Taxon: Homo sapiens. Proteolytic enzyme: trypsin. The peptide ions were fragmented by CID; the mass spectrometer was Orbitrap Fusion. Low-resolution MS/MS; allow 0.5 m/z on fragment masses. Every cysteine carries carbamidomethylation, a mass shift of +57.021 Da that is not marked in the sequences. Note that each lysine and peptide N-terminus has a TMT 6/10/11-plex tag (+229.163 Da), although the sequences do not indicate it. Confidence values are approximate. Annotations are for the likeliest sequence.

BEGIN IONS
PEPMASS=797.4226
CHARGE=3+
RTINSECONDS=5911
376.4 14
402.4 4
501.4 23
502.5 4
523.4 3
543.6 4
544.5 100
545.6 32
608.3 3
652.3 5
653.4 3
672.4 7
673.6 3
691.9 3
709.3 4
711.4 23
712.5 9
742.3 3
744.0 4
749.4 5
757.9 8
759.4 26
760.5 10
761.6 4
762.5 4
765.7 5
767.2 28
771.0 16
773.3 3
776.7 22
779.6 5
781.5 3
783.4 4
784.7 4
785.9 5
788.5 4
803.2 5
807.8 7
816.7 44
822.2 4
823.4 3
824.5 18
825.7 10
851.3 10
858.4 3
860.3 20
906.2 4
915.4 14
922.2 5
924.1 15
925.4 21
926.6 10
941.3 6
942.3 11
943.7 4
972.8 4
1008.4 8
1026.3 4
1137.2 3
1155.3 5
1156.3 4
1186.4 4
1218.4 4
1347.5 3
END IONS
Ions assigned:
y1 +K 376.4
y3 +PA 544.5
y4 +Q 672.4
y5 +S 759.4
y6 +V 858.4
b2 +GD 402.4
b3 +V 501.4
b5 +PI 711.4
b6 +L 824.5
b7 +T 925.4
b12^2 767.2
b13^2 +V 816.7
b14^2 +S 860.3
b15^2 +Q 924.1
b12-H2O^2 757.9
b14-H2O^2 851.3
b15-H2O^2 or b15-NH3^2 915.4
b3 13C 502.5
y3 13C 545.6
y4 13C 673.6
b5 13C 712.5
y5 13C 760.5
Sequence: GDVPILTTEDDM[+15.9949]VSQPAK
Estimated probability: 99%
Modifications: oxidation on M12; Mass error: +0.3 ppm; Explained intensity: 66%; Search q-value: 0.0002; Observed mass: 2389.246 Da